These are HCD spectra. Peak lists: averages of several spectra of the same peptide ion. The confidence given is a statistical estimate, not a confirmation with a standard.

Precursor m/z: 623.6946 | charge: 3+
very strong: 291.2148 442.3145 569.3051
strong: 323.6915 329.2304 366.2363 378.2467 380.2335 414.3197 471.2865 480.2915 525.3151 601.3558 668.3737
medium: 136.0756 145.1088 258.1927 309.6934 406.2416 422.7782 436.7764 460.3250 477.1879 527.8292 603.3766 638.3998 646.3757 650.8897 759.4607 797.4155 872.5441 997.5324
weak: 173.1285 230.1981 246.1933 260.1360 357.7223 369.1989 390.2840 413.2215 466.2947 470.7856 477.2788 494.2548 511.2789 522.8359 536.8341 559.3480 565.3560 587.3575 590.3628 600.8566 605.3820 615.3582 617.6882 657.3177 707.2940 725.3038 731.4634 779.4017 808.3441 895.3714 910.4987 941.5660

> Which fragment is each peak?
y1 = 291.2148 | y2 = 406.2416 | y3 = 569.3051 | y4 = 668.3737 | y5 = 797.4155 | y6 = 910.4987 | y7 = 997.5324 | b1 = 260.1360 | b3 = 646.3757 | b3++ = 323.6915 | b4 = 759.4607 | b4++ = 380.2335 | b5 = 872.5441 | b5++ = 436.7764 | b6++ = 480.2915 | b7++ = 536.8341 | b8++ = 601.3558 | b9++ = 650.8897 | y5-H2O = 779.4017 | b6-H2O = 941.5660 | b6-H2O++ = 471.2865 | b7-H2O++ = 527.8292 | a4 = 731.4634 | precursor-H2O+++ = 617.6882 | imm(Y) = 136.0756 | intact tag = 145.1088

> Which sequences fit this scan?
[iTRAQ4plex]-DK[iTRAQ4plex]NLISLEVYDK[iTRAQ4plex]
Confidence in the match: secure

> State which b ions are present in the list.
b1, b3, b4, b5, b6, b7, b8 and b9.

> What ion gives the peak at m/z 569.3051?
Ion: y3. m/z: 569.3051. Corresponds to the last 3 residues (YDK), charge 1+.